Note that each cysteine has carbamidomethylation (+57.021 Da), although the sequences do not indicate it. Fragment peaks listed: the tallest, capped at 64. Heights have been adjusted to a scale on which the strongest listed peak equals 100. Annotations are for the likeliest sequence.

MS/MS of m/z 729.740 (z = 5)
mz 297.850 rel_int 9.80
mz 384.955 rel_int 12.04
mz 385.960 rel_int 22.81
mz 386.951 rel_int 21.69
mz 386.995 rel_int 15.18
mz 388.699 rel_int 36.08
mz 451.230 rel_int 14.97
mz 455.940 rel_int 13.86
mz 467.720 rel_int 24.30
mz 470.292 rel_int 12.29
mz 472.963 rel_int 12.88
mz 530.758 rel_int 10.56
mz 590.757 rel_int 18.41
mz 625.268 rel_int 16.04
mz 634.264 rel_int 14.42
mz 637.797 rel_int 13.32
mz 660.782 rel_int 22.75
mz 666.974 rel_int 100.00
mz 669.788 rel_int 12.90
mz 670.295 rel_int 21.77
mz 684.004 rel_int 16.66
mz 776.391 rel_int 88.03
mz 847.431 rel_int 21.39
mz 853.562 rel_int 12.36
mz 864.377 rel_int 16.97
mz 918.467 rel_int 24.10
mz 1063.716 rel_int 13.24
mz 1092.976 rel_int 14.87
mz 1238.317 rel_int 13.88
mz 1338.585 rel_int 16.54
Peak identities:
y3 +FER	451.230
y6 +PLD	776.391
y6^2	388.699
y7 +A	847.431
y8 +A	918.467
b10^2	467.720
b12^2 +MD	590.757
b13^2 +S	634.264
b14 +A	1338.585
b14^2	669.788
b13-H2O^2	625.268
b14-H2O^2	660.782
b23-NH3^2	1092.976
Sequence: KGHPSPSGADMDSAPPSSHAEGTPVGGQSAAPLDFER
Probability correct: 60%
Observed mass: 3643.664 Da

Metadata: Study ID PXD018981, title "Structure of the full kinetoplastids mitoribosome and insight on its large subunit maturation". The study's record names Leishmania tarentolae and Trypanosoma cruzi cruzi. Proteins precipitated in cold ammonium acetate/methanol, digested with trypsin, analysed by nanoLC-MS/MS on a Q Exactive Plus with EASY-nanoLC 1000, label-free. The proteins underwent trypsin digestion.